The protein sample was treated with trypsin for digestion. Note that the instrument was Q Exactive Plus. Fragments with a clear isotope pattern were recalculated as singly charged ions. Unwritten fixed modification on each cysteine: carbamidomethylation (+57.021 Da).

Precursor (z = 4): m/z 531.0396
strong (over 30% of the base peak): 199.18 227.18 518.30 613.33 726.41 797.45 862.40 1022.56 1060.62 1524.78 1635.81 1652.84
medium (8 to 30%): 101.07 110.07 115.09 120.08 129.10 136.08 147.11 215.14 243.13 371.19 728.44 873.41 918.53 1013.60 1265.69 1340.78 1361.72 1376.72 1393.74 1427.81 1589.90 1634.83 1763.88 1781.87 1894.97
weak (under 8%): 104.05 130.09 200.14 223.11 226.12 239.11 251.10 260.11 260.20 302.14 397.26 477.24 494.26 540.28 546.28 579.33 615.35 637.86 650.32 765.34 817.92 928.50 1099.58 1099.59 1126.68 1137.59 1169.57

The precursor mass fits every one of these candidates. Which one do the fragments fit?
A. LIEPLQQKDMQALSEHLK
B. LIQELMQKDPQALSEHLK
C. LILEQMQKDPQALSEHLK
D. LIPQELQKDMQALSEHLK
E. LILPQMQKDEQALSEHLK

LILEQMQKDPQALSEHLK, choice C. Matching b and y ions: 8 for A, 14 for B, 16 for C, 8 for D and 10 for E.

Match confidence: confident
Fragment annotation: 147.11 [y1] | 260.20 [y2] | 397.26 [y3] | 613.33 [y5] | 726.41 [y6] | 797.45 [y7] | 1022.56 [y9] | 1137.59 [y10] | 1265.69 [y11] | 1393.74 [y12] | 1524.78 [y13] | 1652.84 [y14] | 1781.87 [y15] | 1894.97 [y16] | 227.18 [b2] | 1099.58 [b9] | 129.10 [y1-H2O] | 130.09 [y1-NH3] | 1376.72 [y12-NH3] | 1634.83 [y14-H2O] | 1635.81 [y14-NH3] | 817.92 [y14-H2O 2+] | 1763.88 [y15-H2O] | 199.18 [a2] | 215.14 [int. LE-CO] | 226.12 [int. PQ] | 243.13 [int. LE] | 260.11 [int. QM] | 371.19 [int. LEQ] | 101.07 [Q immonium] | 104.05 [M immonium] | 110.07 [H immonium]